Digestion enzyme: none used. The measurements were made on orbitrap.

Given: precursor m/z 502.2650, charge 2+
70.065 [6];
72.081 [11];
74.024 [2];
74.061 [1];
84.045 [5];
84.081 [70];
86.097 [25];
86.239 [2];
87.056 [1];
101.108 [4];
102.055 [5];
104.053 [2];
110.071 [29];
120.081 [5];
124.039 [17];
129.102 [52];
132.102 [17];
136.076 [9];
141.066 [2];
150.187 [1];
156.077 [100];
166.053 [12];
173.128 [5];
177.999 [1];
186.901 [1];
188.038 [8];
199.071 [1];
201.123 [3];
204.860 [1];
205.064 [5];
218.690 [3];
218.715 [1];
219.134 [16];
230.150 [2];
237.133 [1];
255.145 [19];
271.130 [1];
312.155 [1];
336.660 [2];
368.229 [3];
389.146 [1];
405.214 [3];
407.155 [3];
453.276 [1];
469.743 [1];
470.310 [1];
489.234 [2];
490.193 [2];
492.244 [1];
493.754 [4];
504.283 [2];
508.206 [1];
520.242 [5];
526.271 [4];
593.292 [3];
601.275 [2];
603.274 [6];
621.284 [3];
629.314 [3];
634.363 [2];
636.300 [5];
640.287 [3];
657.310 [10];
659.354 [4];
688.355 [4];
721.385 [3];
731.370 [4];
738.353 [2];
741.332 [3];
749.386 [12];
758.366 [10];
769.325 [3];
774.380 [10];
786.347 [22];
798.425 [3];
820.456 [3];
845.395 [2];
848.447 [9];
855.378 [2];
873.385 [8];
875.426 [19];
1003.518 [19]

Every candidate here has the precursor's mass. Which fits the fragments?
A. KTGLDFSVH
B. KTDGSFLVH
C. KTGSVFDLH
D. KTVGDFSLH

Answer: B (KTDGSFLVH).

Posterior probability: 0.99
Ions assigned: [(72.081, "imm(V)"), (74.061, "imm(T)"), (84.081, "imm(K-NH3)"), (86.097, "imm(L/I)"), (101.108, "a1"), (110.071, "imm(H)"), (120.081, "imm(F)"), (156.077, "y1"), (230.150, "b2"), (237.133, "y2-H2O"), (255.145, "y2"), (368.229, "y3"), (405.214, "internal GSFL"), (407.155, "internal DGSF"), (489.234, "b5"), (493.754, "p-NH3 2+"), (636.300, "b6"), (659.354, "y6"), (721.385, "a7"), (731.370, "b7-H2O"), (749.386, "b7"), (774.380, "y7"), (820.456, "a8"), (848.447, "b8"), (875.426, "y8"), (1003.518, "p")]